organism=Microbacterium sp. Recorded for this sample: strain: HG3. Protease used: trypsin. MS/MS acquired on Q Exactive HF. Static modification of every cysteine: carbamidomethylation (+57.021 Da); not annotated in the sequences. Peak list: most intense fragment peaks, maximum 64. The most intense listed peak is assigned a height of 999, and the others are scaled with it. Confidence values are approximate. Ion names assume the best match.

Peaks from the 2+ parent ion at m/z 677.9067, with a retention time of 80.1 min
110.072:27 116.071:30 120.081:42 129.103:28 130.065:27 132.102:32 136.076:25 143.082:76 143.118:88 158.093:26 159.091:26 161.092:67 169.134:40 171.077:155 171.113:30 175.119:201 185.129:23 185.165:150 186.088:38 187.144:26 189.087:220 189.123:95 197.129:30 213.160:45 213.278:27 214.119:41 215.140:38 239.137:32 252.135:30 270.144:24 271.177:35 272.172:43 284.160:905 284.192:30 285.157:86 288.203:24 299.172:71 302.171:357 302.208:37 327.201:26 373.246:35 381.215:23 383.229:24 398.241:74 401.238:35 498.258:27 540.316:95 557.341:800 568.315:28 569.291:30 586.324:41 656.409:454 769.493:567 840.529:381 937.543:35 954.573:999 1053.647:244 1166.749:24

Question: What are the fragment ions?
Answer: y1 +R 175.119, y2 +L 288.203, y5 +PTA 557.341, y6 +V 656.409, y7 +L 769.493, y8 +A 840.529, y9 +N 954.573, y10 +V 1053.647, b2 +ST 189.087, b3 +L 302.171, b4 +V 401.238, b6 +NA 586.324, y1-NH3 158.093, y2-NH3 271.177, y5-NH3 540.316, y9-NH3 937.543, b2-H2O 171.077, b3-H2O 284.160, b4-H2O 383.229, b5-NH3 498.258, b6-H2O 568.315, b6-NH3 569.291, a2 161.092, a4 373.246, int VP-CO 169.134, int AL 185.129, int LV-CO 185.165, int NA 186.088, int TL-CO 187.144, int VP 197.129, int LV 213.160, int VN 214.119, int TL 215.140, int PTA-H2O 252.135, int PTA 270.144, int VNA 285.157, int NAL 299.172, int LVN 327.201, int LVNA 398.241

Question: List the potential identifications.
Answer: STLVNALVPTALR
Certainty: very high, 99%

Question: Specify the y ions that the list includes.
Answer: y1, y2, y5, y6, y7, y8, y9 and y10.

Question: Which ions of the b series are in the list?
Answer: b2, b3, b4 and b6.